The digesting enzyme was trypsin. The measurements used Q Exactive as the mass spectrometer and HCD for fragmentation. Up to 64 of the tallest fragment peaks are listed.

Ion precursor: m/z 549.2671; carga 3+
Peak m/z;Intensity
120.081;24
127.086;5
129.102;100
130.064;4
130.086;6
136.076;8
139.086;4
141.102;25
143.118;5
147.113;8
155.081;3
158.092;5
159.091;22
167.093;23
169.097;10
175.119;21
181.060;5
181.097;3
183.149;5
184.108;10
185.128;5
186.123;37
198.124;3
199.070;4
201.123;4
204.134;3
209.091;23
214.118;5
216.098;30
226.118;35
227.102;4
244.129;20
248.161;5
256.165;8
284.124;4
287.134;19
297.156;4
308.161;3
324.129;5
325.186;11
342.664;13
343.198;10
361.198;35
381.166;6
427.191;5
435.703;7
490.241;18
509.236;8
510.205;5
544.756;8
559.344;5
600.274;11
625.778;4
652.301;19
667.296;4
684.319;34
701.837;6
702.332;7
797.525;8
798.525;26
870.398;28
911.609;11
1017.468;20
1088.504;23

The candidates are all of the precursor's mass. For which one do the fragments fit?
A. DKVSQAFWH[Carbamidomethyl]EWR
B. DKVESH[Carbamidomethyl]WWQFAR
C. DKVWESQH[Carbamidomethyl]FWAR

It's A: DKVSQAFWH[Carbamidomethyl]EWR. Tally of matched b and y ions: 15 for A, 5 for B and 5 for C.

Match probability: 90%
Annotated peaks: 120.081 (F immonium), 158.092 (y1-NH3), 159.091 (W immonium), 175.119 (y1), 216.098 (internal SQ), 226.118 (b2-H2O), 227.102 (b2-NH3), 244.129 (b2), 287.134 (internal SQA), 324.129 (internal H[Carbamidomethyl]E), 325.186 (b3-H2O), 342.664 (y4 2+), 343.198 (b3), 361.198 (y2), 381.166 (internal WH[Carbamidomethyl]), 427.191 (y5-NH3 2+), 435.703 (y5 2+), 490.241 (y3), 509.236 (y6 2+), 510.205 (internal WH[Carbamidomethyl]E), 544.756 (y7 2+), 600.274 (y8-NH3 2+), 652.301 (y9 2+), 667.296 (y4-NH3), 684.319 (y4), 701.837 (y10 2+), 702.332 (y10 2+ M+1), 870.398 (y5), 1017.468 (y6), 1088.504 (y7)